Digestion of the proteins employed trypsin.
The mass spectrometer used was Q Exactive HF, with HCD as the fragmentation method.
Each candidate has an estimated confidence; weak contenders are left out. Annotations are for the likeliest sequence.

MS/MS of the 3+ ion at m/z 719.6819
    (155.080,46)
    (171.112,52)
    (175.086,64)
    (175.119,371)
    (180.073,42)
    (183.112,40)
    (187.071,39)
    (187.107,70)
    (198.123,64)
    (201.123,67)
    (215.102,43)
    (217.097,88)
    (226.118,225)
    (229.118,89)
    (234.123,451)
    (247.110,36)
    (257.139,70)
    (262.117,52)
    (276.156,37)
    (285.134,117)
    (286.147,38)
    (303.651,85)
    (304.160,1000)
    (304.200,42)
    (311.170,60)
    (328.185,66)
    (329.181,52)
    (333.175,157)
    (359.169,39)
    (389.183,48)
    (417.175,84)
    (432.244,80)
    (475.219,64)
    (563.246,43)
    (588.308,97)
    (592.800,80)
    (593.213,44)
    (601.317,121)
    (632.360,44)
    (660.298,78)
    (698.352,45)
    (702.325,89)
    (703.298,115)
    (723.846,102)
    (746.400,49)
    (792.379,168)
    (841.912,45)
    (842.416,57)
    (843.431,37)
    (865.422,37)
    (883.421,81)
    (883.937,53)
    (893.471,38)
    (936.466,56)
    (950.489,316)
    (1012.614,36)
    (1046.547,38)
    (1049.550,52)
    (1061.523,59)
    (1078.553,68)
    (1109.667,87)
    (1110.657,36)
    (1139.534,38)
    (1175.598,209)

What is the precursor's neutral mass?
It is 2156.024 Da, since (m/z − 1.00728) × 3 gives that value.

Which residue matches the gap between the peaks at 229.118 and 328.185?
Delta = 99.067; match: valine (V) (residue mass 99.068).

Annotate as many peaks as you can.
304.160 -> y2+; 175.119 -> y1+; 792.379 -> y12++; 723.846 -> y11++; 229.118 -> b2+; 592.800 -> y9++; 201.123 -> a2+; 328.185 -> b3+; 475.219 -> b4+; 842.416 -> y13++ iso1; 841.912 -> y13++; 698.352 -> p-CH4SO+++; 286.147 -> y2-H2O+

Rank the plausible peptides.
IDVM(+15.99)VHFDLPQQEERER (confidence 99%)
Looks chimeric with: NFPQGFNTVVGEK (2+, m/z 718.86): 262.117 -> b2+; 276.156 -> y2+; 333.175 -> y3+; 359.169 -> b3+; 432.244 -> y4+; 632.360 -> y6+; 746.400 -> y7+; 893.471 -> y8+; 950.489 -> y9+; 1078.553 -> y10+; 1175.598 -> y11+